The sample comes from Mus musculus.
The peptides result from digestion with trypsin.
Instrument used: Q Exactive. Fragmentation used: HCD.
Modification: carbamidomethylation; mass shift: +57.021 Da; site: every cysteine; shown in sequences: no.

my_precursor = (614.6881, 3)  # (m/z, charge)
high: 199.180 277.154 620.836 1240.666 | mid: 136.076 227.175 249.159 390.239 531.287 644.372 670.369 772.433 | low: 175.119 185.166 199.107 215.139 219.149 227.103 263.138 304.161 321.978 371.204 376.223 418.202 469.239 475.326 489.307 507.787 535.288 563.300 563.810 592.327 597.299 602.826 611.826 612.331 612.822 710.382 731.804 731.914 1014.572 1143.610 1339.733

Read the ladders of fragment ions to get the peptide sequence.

With a charge of 3+, the precursor at m/z 614.6881 amounts to 1841.042 Da as a neutral molecule.

Stepping through the y ions from the C-terminus, beginning from water plus a proton (19.018):
y1 175.119: +156.101 = R
y2 304.161: +129.042 = E
y3 418.202: +114.041 = N
y4 531.287: +113.085 = L/I
y5 644.372: +113.085 = L/I
y6 772.433: +128.061 = Q
y ion 1014.572: +242.139 = a gap (could be E + L/I, or K + N, in either order)
y ion 1143.610: +129.038 = E
y ion 1240.666: +97.056 = P
y ion 1339.733: +99.067 = V
Spacing between the final y ion and MH+: 502.32 = a gap, left open

Starting from a proton (1.007), the b series reads from the N-terminus:
b2 227.175: +226.168 = perhaps L/I + L/I
b3 390.239: +163.064 = Y

Joining the ladders at b 390.239 and y 1339.733: 113.09 = L/I

Together the steps give [226.168 Da]YLVPE[242.139 Da]QLLNER, with each open stretch written as its mass. L stands for leucine or isoleucine, which have the same mass.

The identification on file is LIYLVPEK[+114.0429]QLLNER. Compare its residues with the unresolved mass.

Gap 226.168 -> LI (226.168)
Gap 242.139 -> K[+114.0429] (242.138)
Whole peptide: calculated 1841.041 Da, measured 1841.042.

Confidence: firm, 99%
Interpreted peaks: 175.119 = y1 +R, 304.161 = y2 +E, 418.202 = y3 +N, 531.287 = y4 +L, 644.372 = y5 +L, 772.433 = y6 +Q, 1014.572 = y7 +K[+114.0429], 507.787 = y7^2, 1143.610 = y8 +E, 1240.666 = y9 +P, 620.836 = y9^2, 1339.733 = y10 +V, 670.369 = y10^2, 227.175 = b2 +LI, 390.239 = b3 +Y, 563.300 = y8-H2O^2, 611.826 = y9-H2O^2, 199.180 = a2, 199.107 = internal PE-CO, 227.103 = internal PE, 249.159 = internal IY-CO, 277.154 = internal IY, 371.204 = internal K[+114.0429]Q, 376.223 = internal YLV, 469.239 = internal PEK[+114.0429], 489.307 = internal IYLV, 597.299 = internal PEK[+114.0429]Q, 710.382 = internal PEK[+114.0429]QL, 136.076 = immonium Y